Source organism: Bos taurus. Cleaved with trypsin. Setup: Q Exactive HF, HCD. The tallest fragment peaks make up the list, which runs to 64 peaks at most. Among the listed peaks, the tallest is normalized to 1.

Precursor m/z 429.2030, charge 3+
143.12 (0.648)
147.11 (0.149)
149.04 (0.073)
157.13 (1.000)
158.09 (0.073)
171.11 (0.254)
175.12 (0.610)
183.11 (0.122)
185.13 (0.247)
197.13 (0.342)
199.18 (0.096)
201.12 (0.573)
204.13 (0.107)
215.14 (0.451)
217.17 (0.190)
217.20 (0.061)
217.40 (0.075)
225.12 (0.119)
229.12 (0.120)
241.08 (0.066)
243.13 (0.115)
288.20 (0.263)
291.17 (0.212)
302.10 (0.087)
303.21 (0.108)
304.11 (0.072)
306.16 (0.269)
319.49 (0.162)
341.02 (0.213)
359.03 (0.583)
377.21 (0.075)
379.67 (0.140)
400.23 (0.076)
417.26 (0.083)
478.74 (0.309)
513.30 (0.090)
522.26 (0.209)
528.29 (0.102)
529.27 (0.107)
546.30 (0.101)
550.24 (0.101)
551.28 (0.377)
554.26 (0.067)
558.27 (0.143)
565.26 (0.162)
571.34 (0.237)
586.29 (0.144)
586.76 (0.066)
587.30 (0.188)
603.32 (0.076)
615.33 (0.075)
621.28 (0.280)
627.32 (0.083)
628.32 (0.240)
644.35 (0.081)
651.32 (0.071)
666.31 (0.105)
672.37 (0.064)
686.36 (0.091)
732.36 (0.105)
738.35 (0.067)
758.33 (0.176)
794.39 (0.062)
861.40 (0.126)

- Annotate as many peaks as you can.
  m/z 175.12: y1
m/z 550.24: y4
m/z 621.28: y5
m/z 758.33: y6
m/z 379.67: y6++
m/z 586.76: y10++
m/z 229.12: b2
m/z 158.09: y1-NH3
m/z 201.12: a2

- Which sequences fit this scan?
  {"LDADIHANTC(cam)R": "99%"}

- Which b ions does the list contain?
  b2.

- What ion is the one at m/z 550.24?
  The peak at m/z 550.24 is the ion y4, which here means the last 4 residues (NTCR), charge 1+.

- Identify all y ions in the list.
  y1, y4, y5, y6 and y10.